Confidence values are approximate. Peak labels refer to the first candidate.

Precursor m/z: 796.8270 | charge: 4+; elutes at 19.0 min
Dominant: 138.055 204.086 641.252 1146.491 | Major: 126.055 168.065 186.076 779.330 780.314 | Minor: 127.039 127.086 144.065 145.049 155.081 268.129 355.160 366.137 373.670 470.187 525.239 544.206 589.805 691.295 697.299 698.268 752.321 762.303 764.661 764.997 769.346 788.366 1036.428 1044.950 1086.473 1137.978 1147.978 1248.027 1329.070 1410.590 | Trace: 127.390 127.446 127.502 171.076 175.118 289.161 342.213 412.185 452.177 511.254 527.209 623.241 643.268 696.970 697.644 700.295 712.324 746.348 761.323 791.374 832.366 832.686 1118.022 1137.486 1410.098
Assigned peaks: nothing assigned
Top candidate: no confident match
Precursor neutral mass: 3183.279 Da

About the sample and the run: The sample material stems from Homo sapiens. Experimental condition: material: intervertebral disc; clinical group: degenerative disc disease. Protease: trypsin. Fragmentation was carried out by HCD, with Q Exactive HF as the instrument.